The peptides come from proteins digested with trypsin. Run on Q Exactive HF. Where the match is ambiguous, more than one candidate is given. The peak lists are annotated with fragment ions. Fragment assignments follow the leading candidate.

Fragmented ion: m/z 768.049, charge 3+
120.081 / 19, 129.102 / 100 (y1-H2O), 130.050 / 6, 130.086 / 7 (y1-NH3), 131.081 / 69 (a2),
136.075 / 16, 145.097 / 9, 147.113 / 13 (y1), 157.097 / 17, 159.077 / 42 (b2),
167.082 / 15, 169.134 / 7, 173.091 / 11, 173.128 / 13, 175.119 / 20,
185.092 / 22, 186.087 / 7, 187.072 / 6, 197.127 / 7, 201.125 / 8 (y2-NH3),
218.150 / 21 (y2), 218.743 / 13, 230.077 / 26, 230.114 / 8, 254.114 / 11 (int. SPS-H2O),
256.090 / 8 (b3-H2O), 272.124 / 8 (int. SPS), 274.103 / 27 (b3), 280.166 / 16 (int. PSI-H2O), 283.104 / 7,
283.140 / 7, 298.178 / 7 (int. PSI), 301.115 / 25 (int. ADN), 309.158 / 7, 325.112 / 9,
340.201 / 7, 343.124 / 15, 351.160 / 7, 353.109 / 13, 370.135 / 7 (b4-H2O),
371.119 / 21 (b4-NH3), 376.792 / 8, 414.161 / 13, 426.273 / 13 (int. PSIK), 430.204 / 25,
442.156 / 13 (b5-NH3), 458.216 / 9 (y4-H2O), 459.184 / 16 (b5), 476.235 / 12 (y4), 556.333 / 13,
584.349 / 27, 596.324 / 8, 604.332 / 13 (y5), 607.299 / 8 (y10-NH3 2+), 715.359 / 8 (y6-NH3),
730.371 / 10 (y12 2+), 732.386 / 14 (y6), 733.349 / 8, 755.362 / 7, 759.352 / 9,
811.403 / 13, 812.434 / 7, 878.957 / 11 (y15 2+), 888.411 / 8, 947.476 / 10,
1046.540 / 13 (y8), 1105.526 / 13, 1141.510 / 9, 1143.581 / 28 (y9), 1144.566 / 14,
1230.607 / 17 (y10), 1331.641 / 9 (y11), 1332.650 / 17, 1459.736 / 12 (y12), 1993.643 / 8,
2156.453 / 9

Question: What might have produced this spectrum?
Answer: SADNASPSIKTSPWQQKEEAK, very strong, 99%

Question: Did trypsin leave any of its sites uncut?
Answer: 2: after K10 and K17.

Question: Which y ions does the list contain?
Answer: y1, y2, y4, y5, y6, y8, y9, y10, y11, y12 and y15.